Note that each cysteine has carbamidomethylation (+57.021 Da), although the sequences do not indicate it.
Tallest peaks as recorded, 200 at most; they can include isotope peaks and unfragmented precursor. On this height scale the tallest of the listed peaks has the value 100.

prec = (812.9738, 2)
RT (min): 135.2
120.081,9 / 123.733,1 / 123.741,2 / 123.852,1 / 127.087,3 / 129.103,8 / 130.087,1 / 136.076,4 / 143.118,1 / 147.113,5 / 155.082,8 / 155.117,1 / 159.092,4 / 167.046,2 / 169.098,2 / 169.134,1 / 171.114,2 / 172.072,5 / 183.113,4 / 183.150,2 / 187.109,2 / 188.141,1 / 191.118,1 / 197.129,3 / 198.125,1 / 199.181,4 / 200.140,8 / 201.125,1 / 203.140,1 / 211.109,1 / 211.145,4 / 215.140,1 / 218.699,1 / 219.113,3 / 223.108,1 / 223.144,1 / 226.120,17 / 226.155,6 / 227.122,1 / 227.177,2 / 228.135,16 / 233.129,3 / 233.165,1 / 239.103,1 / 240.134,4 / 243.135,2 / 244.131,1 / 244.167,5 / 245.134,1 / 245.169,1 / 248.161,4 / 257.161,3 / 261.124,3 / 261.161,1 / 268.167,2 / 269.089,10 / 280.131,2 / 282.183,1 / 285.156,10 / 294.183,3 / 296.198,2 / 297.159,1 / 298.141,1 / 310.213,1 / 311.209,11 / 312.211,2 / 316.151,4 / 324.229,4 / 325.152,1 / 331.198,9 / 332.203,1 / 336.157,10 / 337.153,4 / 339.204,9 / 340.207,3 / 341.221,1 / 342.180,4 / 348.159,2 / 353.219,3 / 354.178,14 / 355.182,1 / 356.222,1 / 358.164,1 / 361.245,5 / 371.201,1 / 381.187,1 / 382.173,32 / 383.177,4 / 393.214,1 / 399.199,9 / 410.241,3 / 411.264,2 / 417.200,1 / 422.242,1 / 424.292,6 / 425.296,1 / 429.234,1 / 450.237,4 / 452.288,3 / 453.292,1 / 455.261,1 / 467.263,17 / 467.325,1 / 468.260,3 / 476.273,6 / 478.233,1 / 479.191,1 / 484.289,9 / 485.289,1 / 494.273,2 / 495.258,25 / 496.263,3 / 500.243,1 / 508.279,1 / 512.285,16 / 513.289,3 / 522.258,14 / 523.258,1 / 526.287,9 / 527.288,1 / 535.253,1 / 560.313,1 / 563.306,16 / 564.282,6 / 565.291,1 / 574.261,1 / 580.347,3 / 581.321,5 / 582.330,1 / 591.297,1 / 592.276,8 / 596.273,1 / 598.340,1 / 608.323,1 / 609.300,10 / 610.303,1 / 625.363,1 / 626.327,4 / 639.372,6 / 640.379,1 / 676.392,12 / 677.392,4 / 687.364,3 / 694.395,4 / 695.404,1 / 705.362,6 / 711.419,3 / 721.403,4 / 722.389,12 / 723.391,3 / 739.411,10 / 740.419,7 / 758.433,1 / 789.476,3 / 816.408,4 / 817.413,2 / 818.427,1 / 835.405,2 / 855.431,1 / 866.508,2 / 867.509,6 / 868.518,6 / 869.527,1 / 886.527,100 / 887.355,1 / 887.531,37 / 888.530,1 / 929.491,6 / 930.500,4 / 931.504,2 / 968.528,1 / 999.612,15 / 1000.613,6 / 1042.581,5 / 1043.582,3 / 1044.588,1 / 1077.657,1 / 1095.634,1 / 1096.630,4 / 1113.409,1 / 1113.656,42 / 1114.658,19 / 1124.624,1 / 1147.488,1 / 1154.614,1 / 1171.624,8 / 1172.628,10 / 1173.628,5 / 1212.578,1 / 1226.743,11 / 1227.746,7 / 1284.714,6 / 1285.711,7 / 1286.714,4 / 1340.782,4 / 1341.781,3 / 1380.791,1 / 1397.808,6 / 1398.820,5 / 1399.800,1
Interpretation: GGIGNINIPILSDLTK (confidence 99%)
Modified residues: none
Mass error: +8.3 ppm
Intensity explained: 59%
Bond coverage: 13 of 15
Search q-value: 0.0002
Protein's organism: Nematostella vectensis
Interpreted peaks:
| m/z | ion |
|---|---|
| 129.103 | y1-H2O |
| 130.087 | y1-NH3 |
| 143.118 | int(GI-CO) |
| 147.113 | y1 |
| 171.114 | int(GI) |
| 172.072 | int(GN) |
| 183.113 | int(LS-H2O) |
| 183.150 | int(IP-CO) |
| 197.129 | int(LT-H2O) |
| 199.181 | int(IL-CO) |
| 200.140 | a3 |
| 201.125 | int(LS) |
| 211.145 | int(IP) |
| 215.140 | int(LT) |
| 227.177 | int(IL) |
| 228.135 | b3 |
| 248.161 | y2 |
| 257.161 | a4 |
| 285.156 | b4 |
| 298.141 | int(LSD-H2O) |
| 316.151 | int(LSD) |
| 324.229 | int(IPI) |
| 341.221 | int(INI) |
| 342.180 | int(NIN) |
| 361.245 | y3 |
| 381.187 | b5-H2O |
| 382.173 | b5-NH3 |
| 383.177 | b5-NH3 iso1 |
| 399.199 | b5 |
| 411.264 | int(PILS) |
| 417.200 | int(SDLT) |
| 429.234 | int(ILSD) |
| 455.261 | int(NINI) |
| 476.273 | y4 |
| 484.289 | a6 |
| 485.289 | a6 iso1 |
| 494.273 | b6-H2O |
| 495.258 | b6-NH3 |
| 496.263 | b6-NH3 iso1 |
| 512.285 | b6 |
| 513.289 | b6 iso1 |
| 526.287 | int(PILSD) |
| 527.288 | int(PILSD) iso1 |
| 563.306 | y5 |
| 608.323 | b7-H2O |
| 609.300 | b7-NH3 |
| 610.303 | b7-NH3 iso1 |
| 626.327 | b7 |
| 639.372 | int(PILSDL) |
| 640.379 | int(PILSDL) iso1 |
| 676.392 | y6 |
| 677.392 | y6 iso1 |
| 711.419 | a8 |
| 721.403 | b8-H2O |
| 722.389 | b8-NH3 |
| 723.391 | b8-NH3 iso1 |
| 739.411 | b8 |
| 740.419 | b8 iso1 |
| 789.476 | y7 |
| 886.527 | y8 |
| 887.531 | y8 iso1 |
| 888.530 | y8 iso2 |
| 999.612 | y9 |
| 1000.613 | y9 iso1 |
| 1095.634 | y10-H2O |
| 1096.630 | y10-NH3 |
| 1113.656 | y10 |
| 1114.658 | y10 iso1 |
| 1226.743 | y11 |
| 1227.746 | y11 iso1 |
| 1340.782 | y12 |
| 1341.781 | y12 iso1 |
| 1397.808 | y13 |
| 1398.820 | y13 iso1 |

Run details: Species: Nematostella vectensis. Protein digestion was performed with trypsin. The spectra come from Q Exactive, and fragmentation was by HCD.